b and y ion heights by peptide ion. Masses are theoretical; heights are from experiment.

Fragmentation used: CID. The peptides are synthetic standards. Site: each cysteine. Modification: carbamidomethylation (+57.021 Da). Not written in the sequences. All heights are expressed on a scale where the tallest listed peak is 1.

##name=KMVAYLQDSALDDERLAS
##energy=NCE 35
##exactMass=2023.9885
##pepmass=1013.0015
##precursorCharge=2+
# m/z (Th)|INTENSITY|Ion
430.248|0.06|b(4)
446.272|0.06|y(4)
495.249|0.03|y(9)(2+)
538.765|0.03|y(10)(2+)
575.315|0.31|y(5)
593.312|0.06|b(5)
690.342|0.23|y(6)
706.396|0.14|b(6)
725.848|0.03|b(13)(2+)
790.369|0.06|b(14)(2+)
798.381|0.06|y(14)(2+)
805.369|0.17|y(7)
833.900|0.06|y(15)(2+)
834.454|0.20|b(7)
868.420|0.23|b(15)(2+)
883.434|0.11|y(16)(2+)
918.453|0.17|y(8)
924.962|0.11|b(16)(2+)
948.954|0.37|y(17)(2+)
949.481|0.49|b(8)
960.480|1.00|b(17)(2+)
989.490|0.11|y(9)
1036.513|0.06|b(9)
1076.522|0.37|y(10)
1107.550|0.09|b(10)
1191.549|0.17|y(11)
1220.634|0.14|b(11)
1319.607|0.17|y(12)
1335.661|0.11|b(12)
1432.691|0.23|y(13)
1450.688|0.23|b(13)
1579.731|0.03|b(14)
1595.755|0.09|y(14)
1666.792|0.09|y(15)
1765.860|0.03|y(16)
1896.901|0.03|y(17)

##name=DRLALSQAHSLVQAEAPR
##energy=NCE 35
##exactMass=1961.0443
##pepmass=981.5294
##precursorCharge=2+
# m/z (Th)|INTENSITY|Ion
343.209|0.05|y(3)
540.283|0.01|b(10)(2+)
543.289|0.01|y(5)
646.359|0.02|b(12)(2+)
671.347|0.02|y(6)
710.389|0.02|b(13)(2+)
745.907|0.02|b(14)(2+)
770.416|0.03|y(7)
784.431|0.02|b(7)
810.429|0.02|b(15)(2+)
845.947|0.03|b(16)(2+)
855.468|0.02|b(8)
883.500|0.02|y(8)
924.016|1.00|y(17)(2+)
970.532|0.03|y(9)
992.527|0.02|b(9)
1107.591|0.06|y(10)
1178.628|0.06|y(11)
1192.643|0.01|b(11)
1291.712|0.03|b(12)
1306.686|0.02|y(12)
1393.718|0.04|y(13)
1419.770|0.01|b(13)
1506.802|0.01|y(14)
1577.839|0.02|y(15)
1619.850|0.08|b(15)
1690.887|0.05|b(16)

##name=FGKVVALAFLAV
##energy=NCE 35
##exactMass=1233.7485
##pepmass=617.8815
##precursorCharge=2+
# m/z (Th)|INTENSITY|Ion
189.123|0.06|y(2)
302.207|0.06|y(3)
333.192|0.11|b(3)
358.229|0.09|b(7)(2+)
393.747|0.01|b(8)(2+)
432.261|0.07|b(4)
449.276|0.16|y(4)
467.281|0.25|b(9)(2+)
515.837|0.03|y(10)(2+)
520.313|0.27|y(5)
523.823|0.81|b(10)(2+)
531.329|0.30|b(5)
544.347|0.08|y(11)(2+)
559.342|1.00|b(11)(2+)
602.366|0.23|b(6)
633.397|0.06|y(6)
704.434|0.14|y(7)
715.450|0.67|b(7)
786.487|0.45|b(8)
803.503|0.06|y(8)
902.571|0.02|y(9)
933.556|0.43|b(9)
1046.640|0.37|b(10)
1087.687|0.01|y(11)
1117.677|0.07|b(11)

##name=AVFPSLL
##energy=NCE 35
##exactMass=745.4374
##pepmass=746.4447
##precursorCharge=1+
# m/z (Th)|INTENSITY|Ion
245.186|0.02|y(2)
332.218|0.01|y(3)
415.234|0.01|b(4)
429.271|1.00|y(4)
502.266|0.03|b(5)
576.339|0.47|y(5)
615.350|0.78|b(6)

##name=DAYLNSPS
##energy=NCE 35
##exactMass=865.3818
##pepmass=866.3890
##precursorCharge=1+
# m/z (Th)|INTENSITY|Ion
290.135|0.01|y(3)
350.135|0.05|b(3)
404.178|0.04|y(4)
463.219|0.07|b(4)
517.262|0.06|y(5)
577.262|0.13|b(5)
664.294|1.00|b(6)
680.325|0.11|y(6)
761.346|0.01|b(7)

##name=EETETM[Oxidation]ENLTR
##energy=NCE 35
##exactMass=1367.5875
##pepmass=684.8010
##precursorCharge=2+
# m/z (Th)|INTENSITY|Ion
259.092|0.08|b(2)
276.167|0.48|y(2)
360.140|0.03|b(3)
389.251|0.30|y(3)
390.189|0.05|y(6)(2+)
440.713|0.10|y(7)(2+)
489.183|0.07|b(4)
503.294|0.41|y(4)
505.235|0.09|y(8)(2+)
555.758|0.57|y(9)(2+)
590.230|0.04|b(5)
620.280|0.02|y(10)(2+)
632.336|0.59|y(5)
737.266|0.04|b(6)
779.372|0.53|y(6)
866.308|0.04|b(7)
880.419|1.00|y(7)
980.351|0.03|b(8)
1009.462|0.20|y(8)
1093.435|0.11|b(9)
1110.510|0.33|y(9)
1194.483|0.05|b(10)

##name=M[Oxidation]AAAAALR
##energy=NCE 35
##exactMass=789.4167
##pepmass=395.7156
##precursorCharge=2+
# m/z (Th)|INTENSITY|Ion
175.119|0.07|y(1)
219.080|0.62|b(2)
251.161|0.02|y(5)(2+)
286.679|0.01|y(6)(2+)
288.203|0.08|y(2)
290.117|0.48|b(3)
322.198|0.02|y(7)(2+)
359.240|0.23|y(3)
361.154|0.43|b(4)
430.277|0.44|y(4)
432.191|0.08|b(5)
501.314|1.00|y(5)
503.228|0.05|b(6)
572.352|0.89|y(6)
616.312|0.05|b(7)
643.389|0.11|y(7)